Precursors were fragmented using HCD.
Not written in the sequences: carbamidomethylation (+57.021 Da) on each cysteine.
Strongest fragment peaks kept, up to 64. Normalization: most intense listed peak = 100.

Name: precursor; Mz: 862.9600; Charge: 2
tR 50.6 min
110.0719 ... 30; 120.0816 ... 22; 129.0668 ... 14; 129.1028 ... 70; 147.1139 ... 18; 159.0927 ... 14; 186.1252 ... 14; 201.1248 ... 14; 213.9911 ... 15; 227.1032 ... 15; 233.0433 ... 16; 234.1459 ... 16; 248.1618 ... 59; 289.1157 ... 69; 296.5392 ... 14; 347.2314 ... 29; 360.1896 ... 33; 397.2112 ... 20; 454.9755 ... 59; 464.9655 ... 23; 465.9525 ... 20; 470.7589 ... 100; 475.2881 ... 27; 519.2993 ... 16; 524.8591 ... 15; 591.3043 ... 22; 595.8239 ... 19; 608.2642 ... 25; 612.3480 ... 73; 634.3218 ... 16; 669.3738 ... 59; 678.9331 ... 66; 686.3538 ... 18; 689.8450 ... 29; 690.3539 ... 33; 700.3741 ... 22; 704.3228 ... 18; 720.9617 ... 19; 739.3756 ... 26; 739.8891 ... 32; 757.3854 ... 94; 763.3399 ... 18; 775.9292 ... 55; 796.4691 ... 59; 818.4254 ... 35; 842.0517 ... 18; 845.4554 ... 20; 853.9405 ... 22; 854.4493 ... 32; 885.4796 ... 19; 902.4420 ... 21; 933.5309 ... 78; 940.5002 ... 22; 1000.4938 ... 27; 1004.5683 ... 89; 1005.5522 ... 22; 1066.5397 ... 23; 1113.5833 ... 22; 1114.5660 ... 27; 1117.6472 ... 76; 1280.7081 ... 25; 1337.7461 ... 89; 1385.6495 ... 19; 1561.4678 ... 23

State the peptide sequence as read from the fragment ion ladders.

The uncharged mass of the precursor at m/z 862.9600 (2+) is 1723.905 Da.

y ions in order from the C-terminus, measured from water plus a proton (19.018):
y1 147.1139: +128.0961 = K
y2 248.1618: +101.0479 = T
y3 347.2314: +99.0696 = V
y4 475.2881: +128.0567 = Q
y5 612.3480: +137.0599 = H
y7 796.4691: +184.1211 = a gap that may be A + L/I (this step gives no order)
y8 933.5309: +137.0618 = H
y9 1004.5683: +71.0374 = A
y10 1117.6472: +113.0789 = L/I
y11 1280.7081: +163.0609 = Y
y12 1337.7461: +57.0380 = G
From the final y ion to the full peptide (MH+): 387.17 = a gap of unknown composition

Start at 1.007 (a proton) and follow the b series from the N-terminus:
b? 289.1157: +288.1084 = a gap that may be C(+57.02) + K, or C(+57.02) + Q (this step gives no order)
b? 608.2642: +319.1485 = a gap that may be R + Y (this step gives no order)
b? 1000.4938: +392.2296 = a gap of unknown composition
b? 1113.5833: +113.0895 = L/I

b 289.1157 plus y 1337.7461 differs from the neutral mass plus two protons by 99.06 = V
b 1000.4938 plus y 796.4691 differs from the neutral mass plus two protons by 71.04 = A

The steps fix <gap 288.1084>VGYLAHALHQVTK, where a mass stands for residues that they leave open. L = Leu or Ile.

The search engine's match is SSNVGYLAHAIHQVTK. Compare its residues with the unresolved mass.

288.1084 Da is SSN, whose residues add up to 288.107.
The peptide's calculated mass is 1723.901 Da.

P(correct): 0.99
Annotation:
Imm-H: 110.0719
y1-H2O: 129.1028
y1: 147.1139
int VT: 201.1248
y2: 248.1618
b3: 289.1157
y3: 347.2314
y4: 475.2881
b6: 608.2642
y5: 612.3480
y12(2+): 669.3738
b13(2+): 689.8450
b7-NH3: 704.3228
b14(2+): 739.3756
y14(2+): 775.9292
y7: 796.4691
precursor-NH3(2+): 854.4493
y8: 933.5309
b10: 1000.4938
y9: 1004.5683
b11: 1113.5833
y10: 1117.6472
y11: 1280.7081
y12: 1337.7461